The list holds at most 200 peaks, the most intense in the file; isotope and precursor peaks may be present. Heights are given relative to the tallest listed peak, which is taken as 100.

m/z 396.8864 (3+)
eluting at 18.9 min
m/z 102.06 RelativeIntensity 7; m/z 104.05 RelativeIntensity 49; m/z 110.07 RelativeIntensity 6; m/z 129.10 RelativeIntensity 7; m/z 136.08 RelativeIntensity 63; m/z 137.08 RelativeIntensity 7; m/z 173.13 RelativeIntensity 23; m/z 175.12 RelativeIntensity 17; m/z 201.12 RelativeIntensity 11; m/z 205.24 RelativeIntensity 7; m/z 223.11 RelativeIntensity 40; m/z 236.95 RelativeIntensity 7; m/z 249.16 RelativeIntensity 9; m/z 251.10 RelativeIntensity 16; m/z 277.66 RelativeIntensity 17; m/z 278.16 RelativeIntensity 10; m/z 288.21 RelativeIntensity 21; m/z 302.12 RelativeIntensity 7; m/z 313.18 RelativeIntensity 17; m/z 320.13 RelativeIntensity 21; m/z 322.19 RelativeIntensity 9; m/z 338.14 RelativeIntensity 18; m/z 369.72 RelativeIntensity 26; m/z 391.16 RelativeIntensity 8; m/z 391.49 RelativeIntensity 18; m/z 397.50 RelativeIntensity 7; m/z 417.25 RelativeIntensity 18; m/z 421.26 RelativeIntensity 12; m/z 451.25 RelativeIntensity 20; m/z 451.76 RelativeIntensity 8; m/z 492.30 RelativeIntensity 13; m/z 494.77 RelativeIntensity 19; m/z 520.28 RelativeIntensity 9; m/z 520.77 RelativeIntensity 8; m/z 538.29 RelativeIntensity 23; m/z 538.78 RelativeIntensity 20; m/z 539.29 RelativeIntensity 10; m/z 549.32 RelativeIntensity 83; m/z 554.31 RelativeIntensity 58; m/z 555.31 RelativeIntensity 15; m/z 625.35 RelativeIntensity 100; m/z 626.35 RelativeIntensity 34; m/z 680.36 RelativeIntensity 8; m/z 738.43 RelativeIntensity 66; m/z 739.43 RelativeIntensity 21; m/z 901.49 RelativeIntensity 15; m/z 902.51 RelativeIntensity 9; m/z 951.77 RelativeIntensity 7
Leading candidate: LSSYLAHELR
Est. probability: 99%
Mods: none
Formula: C53H85N15O16
Error: +6.3 ppm
Cleavages seen: 9 of 9
From protein: histidine kinase (C3Y92_14565, A0A4P6I3C4)
Location: 286-295
Identified fragments:
102.06  E immonium
110.07  H immonium
136.08  Y immonium
137.08  Y immonium iso1
173.13  a(2)
175.12  y(1)
201.12  b(2)
223.11  internal SY-CO
251.10  internal SY
277.66  y(4)++
278.16  y(4)++ iso1
288.21  y(2)
313.18  y(5)++
320.13  internal SSY-H2O
338.14  internal SSY
369.72  y(6)++
417.25  y(3)
451.25  y(7)++
494.77  y(8)++
538.29  y(9)++
538.78  y(9)++ iso1
539.29  y(9)++ iso2
554.31  y(4)
555.31  y(4) iso1
625.35  y(5)
626.35  y(5) iso1
738.43  y(6)
739.43  y(6) iso1
901.49  y(7)
Probably co-isolated: GGMGAVFR, 2+, precursor 397.70. Ions: y(2) 322.19, y(3) 421.26, y(4) 492.30, y(5) 549.32, y(6) 680.36

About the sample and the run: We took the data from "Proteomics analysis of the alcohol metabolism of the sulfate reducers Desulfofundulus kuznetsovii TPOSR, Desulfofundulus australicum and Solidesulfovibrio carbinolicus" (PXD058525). The sample: material: cells; genotype: wild type; treatment: electron donor: ethanol; dose: 20 mM; medium: sulfate basal medium with cobalt and vitamin B12; time: mid-exponential phase. Digestion protease: trypsin. Mass spectrometer: Orbitrap Exploris 480. Fragmentation method: HCD.